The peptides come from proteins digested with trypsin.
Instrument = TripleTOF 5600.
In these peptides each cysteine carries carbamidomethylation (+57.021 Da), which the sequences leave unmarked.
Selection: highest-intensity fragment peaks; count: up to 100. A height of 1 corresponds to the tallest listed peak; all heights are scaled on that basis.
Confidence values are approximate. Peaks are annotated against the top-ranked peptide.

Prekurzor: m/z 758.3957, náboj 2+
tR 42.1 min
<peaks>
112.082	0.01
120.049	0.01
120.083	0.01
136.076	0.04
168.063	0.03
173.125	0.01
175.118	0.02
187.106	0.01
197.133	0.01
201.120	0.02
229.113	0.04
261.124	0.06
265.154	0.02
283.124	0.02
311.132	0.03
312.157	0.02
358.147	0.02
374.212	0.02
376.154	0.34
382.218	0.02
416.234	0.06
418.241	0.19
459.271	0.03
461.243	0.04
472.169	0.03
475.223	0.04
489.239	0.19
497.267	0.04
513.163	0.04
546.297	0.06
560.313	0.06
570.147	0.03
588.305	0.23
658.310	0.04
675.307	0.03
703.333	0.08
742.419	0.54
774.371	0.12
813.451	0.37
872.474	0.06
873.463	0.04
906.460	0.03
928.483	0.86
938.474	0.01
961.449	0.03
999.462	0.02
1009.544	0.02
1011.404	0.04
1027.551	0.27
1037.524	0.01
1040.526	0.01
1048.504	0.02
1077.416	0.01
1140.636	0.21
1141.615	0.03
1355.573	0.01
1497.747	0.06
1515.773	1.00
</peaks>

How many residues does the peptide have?
The peptide has 15 residues.

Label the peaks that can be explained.
175.118 y1 +R, 459.271 y5, 546.297 y6 +S, 742.419 y8 +PV, 813.451 y9 +A, 928.483 y10 +D, 1027.551 y11 +V, 1140.636 y12 +L, 376.154 b3 +DLM[Oxidation], 489.239 b4 +L, 588.305 b5 +V, 703.333 b6 +D, 774.371 b7 +A, 1009.544 y11-H2O, 312.157 b3-CH4SO, 358.147 b3-H2O, 201.120 a2, 461.243 a4, 560.313 a5, 1515.773 precursor, 187.106 internal VS, 374.212 internal LM[Oxidation]L, 475.223 internal M[Oxidation]LVD, 497.267 internal PVSGGV

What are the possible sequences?
DLM[Oxidation]LVDAPVSGGVAR
Confidence in the match: 99%
Runners-up: none found

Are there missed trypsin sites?
No site was missed.